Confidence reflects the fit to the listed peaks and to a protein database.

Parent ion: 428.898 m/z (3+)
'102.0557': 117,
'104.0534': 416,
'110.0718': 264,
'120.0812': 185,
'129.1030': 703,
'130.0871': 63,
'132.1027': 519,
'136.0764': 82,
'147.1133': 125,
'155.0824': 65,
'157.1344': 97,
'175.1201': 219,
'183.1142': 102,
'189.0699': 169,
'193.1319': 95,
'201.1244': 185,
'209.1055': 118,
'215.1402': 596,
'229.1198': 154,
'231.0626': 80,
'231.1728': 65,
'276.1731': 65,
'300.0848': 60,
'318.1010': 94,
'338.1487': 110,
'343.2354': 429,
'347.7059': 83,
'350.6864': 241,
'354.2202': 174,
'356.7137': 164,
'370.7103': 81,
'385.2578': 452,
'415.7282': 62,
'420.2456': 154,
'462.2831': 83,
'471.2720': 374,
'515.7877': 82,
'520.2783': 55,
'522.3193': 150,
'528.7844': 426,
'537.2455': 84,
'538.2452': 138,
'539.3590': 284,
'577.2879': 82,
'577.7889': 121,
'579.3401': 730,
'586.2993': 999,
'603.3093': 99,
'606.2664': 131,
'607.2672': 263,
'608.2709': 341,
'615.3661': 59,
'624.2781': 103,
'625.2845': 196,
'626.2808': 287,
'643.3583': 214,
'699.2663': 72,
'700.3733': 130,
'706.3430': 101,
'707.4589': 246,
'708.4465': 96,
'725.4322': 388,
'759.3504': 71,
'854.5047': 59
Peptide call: LDDSFKGHPLR (99%)
Modified residues: none; Elemental formula: C57H89N17O17; Calculated monoisotopic mass: 1283.6622 Da; Intensity explained: 37%; Bond coverage: 9 of 10; Protein: NADH-quinone oxidoreductase subunit C (SAMN02745219_02981, A0A1M6KVJ9); Termini: one end was not made by the enzyme
Fragment matches: 110.0718 is immonium H, 120.0812 is immonium F, 175.1201 is y1, 193.1319 is y3 2+, 201.1244 is a2, 229.1198 is b2, 354.2202 is y6 2+, 385.2578 is y3, 471.2720 is y8 2+, 520.2783 is y9-NH3 2+, 522.3193 is y4, 528.7844 is y9 2+, 577.2879 is y10-H2O 2+, 577.7889 is y10-NH3 2+, 579.3401 is y5, 586.2993 is y10 2+, 706.3430 is b6, 854.5047 is y7

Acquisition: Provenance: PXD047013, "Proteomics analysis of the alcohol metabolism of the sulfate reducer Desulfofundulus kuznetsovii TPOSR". Sampled organism(s): Desulfofundulus sp. TPOSR. The sample: strain: TPOSR (DSM 110707); genome: GCF_011393055.1; material: cells; time: mid-exponential phase. Digested with trypsin. Mass spectrometer Orbitrap Exploris 480, fragmentation HCD.